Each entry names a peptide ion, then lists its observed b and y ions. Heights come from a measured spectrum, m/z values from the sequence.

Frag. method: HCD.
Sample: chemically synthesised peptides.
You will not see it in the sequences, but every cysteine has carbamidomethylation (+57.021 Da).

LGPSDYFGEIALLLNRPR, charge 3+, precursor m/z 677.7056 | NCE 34
1. Masse 171.113 Int. 7.9 "b2"
2. Masse 175.119 Int. 5.3 "y1"
3. Masse 272.172 Int. 13.0 "y2"
4. Masse 476.806 Int. 3.7 "y8(2+)"
5. Masse 533.348 Int. 17.0 "y9(2+)"
6. Masse 597.870 Int. 6.1 "y10(2+)"
7. Masse 626.380 Int. 55.3 "y11(2+)"
8. Masse 655.400 Int. 6.8 "y5"
9. Masse 699.914 Int. 76.2 "y12(2+)"
10. Masse 768.484 Int. 4.9 "y6"
11. Masse 781.446 Int. 83.3 "y13(2+)"
12. Masse 838.960 Int. 69.9 "y14(2+)"
13. Masse 882.476 Int. 100.0 "y15(2+)"
14. Masse 931.002 Int. 21.6 "y16(2+)"
15. Masse 952.605 Int. 7.7 "y8"
16. Masse 959.513 Int. 37.5 "y17(2+)"
17. Masse 1065.689 Int. 4.2 "y9"

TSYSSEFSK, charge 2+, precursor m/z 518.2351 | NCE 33
1. Masse 147.113 Int. 25.0 "y1"
2. Masse 189.087 Int. 41.0 "b2"
3. Masse 234.145 Int. 33.0 "y2"
4. Masse 381.213 Int. 38.0 "y3"
5. Masse 424.195 Int. 5.0 "y7(2+)"
6. Masse 439.182 Int. 4.0 "b4"
7. Masse 510.256 Int. 13.0 "y4"
8. Masse 597.288 Int. 43.0 "y5"
9. Masse 684.320 Int. 100.0 "y6"
10. Masse 847.383 Int. 91.0 "y7"
11. Masse 934.415 Int. 30.0 "y8"

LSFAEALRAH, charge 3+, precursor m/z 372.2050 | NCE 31
1. Masse 156.077 Int. 40.2 "y1"
2. Masse 201.123 Int. 14.6 "b2"
3. Masse 227.114 Int. 7.3 "y2"
4. Masse 284.172 Int. 9.8 "y5(2+)"
5. Masse 348.693 Int. 8.5 "y6(2+)"
6. Masse 383.215 Int. 13.4 "y3"
7. Masse 384.212 Int. 20.7 "y7(2+)"
8. Masse 457.746 Int. 7.3 "y8(2+)"
9. Masse 496.299 Int. 26.8 "y4"
10. Masse 501.262 Int. 7.3 "y9(2+)"
11. Masse 567.336 Int. 72.0 "y5"
12. Masse 696.379 Int. 78.0 "y6"
13. Masse 767.416 Int. 100.0 "y7"

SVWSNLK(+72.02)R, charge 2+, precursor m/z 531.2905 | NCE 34
1. Masse 175.119 Int. 36.1 "y1"
2. Masse 187.108 Int. 16.7 "b2"
3. Masse 373.187 Int. 2.9 "b3"
4. Masse 375.235 Int. 11.8 "y2"
5. Masse 438.240 Int. 5.8 "y6(2+)"
6. Masse 460.219 Int. 0.8 "b4"
7. Masse 488.319 Int. 12.5 "y3"
8. Masse 602.362 Int. 30.8 "y4"
9. Masse 689.394 Int. 85.5 "y5"
10. Masse 875.473 Int. 100.0 "y6"

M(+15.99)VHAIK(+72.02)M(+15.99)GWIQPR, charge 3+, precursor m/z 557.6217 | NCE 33
1. Masse 175.119 Int. 31.4 "y1"
2. Masse 247.111 Int. 2.4 "b2"
3. Masse 257.161 Int. 2.7 "y4(2+)"
4. Masse 272.172 Int. 36.7 "y2"
5. Masse 384.170 Int. 12.2 "b3"
6. Masse 384.707 Int. 17.1 "b6(2+)"
7. Masse 400.230 Int. 35.3 "y3"
8. Masse 455.207 Int. 25.7 "b4"
9. Masse 458.225 Int. 5.4 "b7(2+)"
10. Masse 486.736 Int. 5.0 "b8(2+)"
11. Masse 513.314 Int. 100.0 "y4"
12. Masse 552.287 Int. 3.0 "y8(2+)"
13. Masse 568.291 Int. 26.9 "b5"
14. Masse 579.775 Int. 2.1 "b9(2+)"
15. Masse 699.394 Int. 23.1 "y5"
16. Masse 756.415 Int. 63.6 "y6"
17. Masse 768.407 Int. 23.7 "b6"
18. Masse 903.451 Int. 9.9 "y7"
19. Masse 915.443 Int. 4.9 "b7"
20. Masse 972.464 Int. 12.1 "b8"
21. Masse 1158.543 Int. 2.3 "b9"

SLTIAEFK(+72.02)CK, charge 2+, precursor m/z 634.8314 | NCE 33
1. Masse 147.113 Int. 28.4 "y1"
2. Masse 201.123 Int. 100.0 "b2"
3. Masse 302.171 Int. 62.2 "b3"
4. Masse 307.143 Int. 1.3 "y2"
5. Masse 415.255 Int. 2.8 "b4"
6. Masse 762.403 Int. 2.6 "b7"

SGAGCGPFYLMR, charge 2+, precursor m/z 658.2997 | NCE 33
1. Masse 145.061 Int. 27.0 "b2"
2. Masse 175.119 Int. 37.8 "y1"
3. Masse 216.098 Int. 16.1 "b3"
4. Masse 273.119 Int. 8.3 "b4"
5. Masse 306.159 Int. 10.4 "y2"
6. Masse 413.718 Int. 5.2 "y6(2+)"
7. Masse 419.243 Int. 16.7 "y3"
8. Masse 433.150 Int. 2.7 "b5"
9. Masse 442.228 Int. 4.2 "y7(2+)"
10. Masse 522.244 Int. 4.1 "y8(2+)"
11. Masse 582.307 Int. 21.3 "y4"
12. Masse 729.375 Int. 10.3 "y5"
13. Masse 826.428 Int. 49.9 "y6"
14. Masse 883.449 Int. 100.0 "y7"
15. Masse 1010.440 Int. 2.2 "b10"
16. Masse 1043.480 Int. 25.2 "y8"
17. Masse 1100.502 Int. 44.8 "y9"
18. Masse 1171.539 Int. 5.2 "y10"
19. Masse 1228.560 Int. 3.6 "y11"

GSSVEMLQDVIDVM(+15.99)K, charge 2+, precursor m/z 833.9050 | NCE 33
1. Masse 147.113 Int. 76.7 "y1"
2. Masse 232.093 Int. 20.8 "b3"
3. Masse 294.148 Int. 90.9 "y2"
4. Masse 331.161 Int. 19.3 "b4"
5. Masse 393.217 Int. 50.4 "y3"
6. Masse 508.244 Int. 100.0 "y4"
7. Masse 621.328 Int. 38.0 "y5"
8. Masse 835.423 Int. 38.0 "y7"
9. Masse 963.482 Int. 53.3 "y8"
10. Masse 1076.566 Int. 33.5 "y9"
11. Masse 1207.606 Int. 24.9 "y10"

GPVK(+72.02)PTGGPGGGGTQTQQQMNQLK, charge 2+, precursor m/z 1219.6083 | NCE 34
1. Masse 147.113 Int. 17.5 "y1"
2. Masse 155.081 Int. 75.5 "b2"
3. Masse 254.150 Int. 65.5 "b3"
4. Masse 260.197 Int. 24.4 "y2"
5. Masse 388.255 Int. 15.7 "y3"
6. Masse 454.266 Int. 100.0 "b4"
7. Masse 502.298 Int. 50.0 "y4"
8. Masse 633.339 Int. 49.3 "y5"
9. Masse 709.388 Int. 10.9 "b7"
10. Masse 761.397 Int. 25.2 "y6"
11. Masse 836.907 Int. 23.6 "y16(2+)"
12. Masse 889.456 Int. 25.7 "y7"
13. Masse 992.979 Int. 43.5 "y20(2+)"
14. Masse 1017.515 Int. 17.1 "y8"
15. Masse 1093.037 Int. 13.0 "y21(2+)"
16. Masse 1118.562 Int. 46.8 "y9"
17. Masse 1246.621 Int. 22.2 "y10"
18. Masse 1404.690 Int. 27.8 "y12"
19. Masse 1461.711 Int. 26.8 "y13"
20. Masse 1518.733 Int. 21.8 "y14"
21. Masse 1575.754 Int. 10.1 "y15"
22. Masse 1672.807 Int. 33.0 "y16"
23. Masse 1729.829 Int. 25.8 "y17"
24. Masse 1786.850 Int. 16.5 "y18"
25. Masse 1984.951 Int. 49.4 "y20"

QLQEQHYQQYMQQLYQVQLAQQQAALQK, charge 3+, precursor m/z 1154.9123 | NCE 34
1. Masse 147.113 Int. 46.9 "y1"
2. Masse 242.150 Int. 58.0 "b2"
3. Masse 275.171 Int. 33.2 "y2"
4. Masse 370.208 Int. 24.3 "b3"
5. Masse 388.255 Int. 47.2 "y3"
6. Masse 459.293 Int. 61.2 "y4"
7. Masse 530.330 Int. 54.1 "y5"
8. Masse 592.278 Int. 18.0 "b9(2+)"
9. Masse 658.388 Int. 19.9 "y6"
10. Masse 764.369 Int. 14.8 "b6"
11. Masse 786.447 Int. 32.4 "y7"
12. Masse 803.359 Int. 26.5 "b12(2+)"
13. Masse 867.389 Int. 25.0 "b13(2+)"
14. Masse 914.505 Int. 48.3 "y8"
15. Masse 927.432 Int. 24.1 "b7"
16. Masse 985.543 Int. 100.0 "y9"
17. Masse 1055.490 Int. 31.8 "b8"
18. Masse 1098.627 Int. 47.1 "y10"
19. Masse 1183.549 Int. 34.9 "b9"
20. Masse 1226.685 Int. 60.9 "y11"
21. Masse 1325.754 Int. 37.0 "y12"
22. Masse 1346.612 Int. 26.5 "b10"
23. Masse 1453.812 Int. 16.9 "y13"
24. Masse 1477.653 Int. 33.3 "b11"

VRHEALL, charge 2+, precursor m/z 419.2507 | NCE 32
1. Masse 132.102 Int. 20.0 "y1"
2. Masse 245.186 Int. 13.0 "y2"
3. Masse 256.177 Int. 7.0 "b2"
4. Masse 261.643 Int. 48.0 "b4(2+)"
5. Masse 297.161 Int. 91.0 "b5(2+)"
6. Masse 353.703 Int. 7.0 "b6(2+)"
7. Masse 393.236 Int. 20.0 "b3"
8. Masse 522.278 Int. 41.0 "b4"
9. Masse 593.315 Int. 100.0 "b5"
10. Masse 706.399 Int. 25.0 "b6"

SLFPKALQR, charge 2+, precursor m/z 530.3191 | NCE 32
1. Masse 175.119 Int. 6.0 "y1"
2. Masse 201.123 Int. 38.0 "b2"
3. Masse 303.178 Int. 5.0 "y2"
4. Masse 308.200 Int. 7.0 "y5(2+)"
5. Masse 348.192 Int. 5.0 "b3"
6. Masse 356.727 Int. 68.0 "y6(2+)"
7. Masse 416.262 Int. 5.0 "y3"
8. Masse 430.261 Int. 51.0 "y7(2+)"
9. Masse 486.803 Int. 2.0 "y8(2+)"
10. Masse 487.299 Int. 21.0 "y4"
11. Masse 615.394 Int. 14.0 "y5"
12. Masse 644.377 Int. 1.0 "b6"
13. Masse 712.446 Int. 100.0 "y6"
14. Masse 859.515 Int. 17.0 "y7"

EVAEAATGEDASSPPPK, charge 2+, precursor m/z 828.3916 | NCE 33
1. Masse 147.113 Int. 8.1 "y1"
2. Masse 229.118 Int. 17.3 "b2"
3. Masse 244.166 Int. 10.7 "y2"
4. Masse 300.155 Int. 13.0 "b3"
5. Masse 341.218 Int. 24.3 "y3"
6. Masse 429.198 Int. 8.2 "b4"
7. Masse 438.271 Int. 100.0 "y4"
8. Masse 500.235 Int. 4.8 "b5"
9. Masse 525.303 Int. 11.2 "y5"
10. Masse 571.272 Int. 3.0 "b6"
11. Masse 612.335 Int. 6.6 "y6"
12. Masse 672.320 Int. 1.1 "b7"
13. Masse 683.372 Int. 8.8 "y7"
14. Masse 798.399 Int. 11.1 "y8"
15. Masse 927.442 Int. 6.5 "y9"
16. Masse 984.463 Int. 34.4 "y10"
17. Masse 1085.511 Int. 37.8 "y11"
18. Masse 1156.548 Int. 27.3 "y12"
19. Masse 1227.585 Int. 19.7 "y13"
20. Masse 1356.628 Int. 5.5 "y14"
21. Masse 1427.665 Int. 4.9 "y15"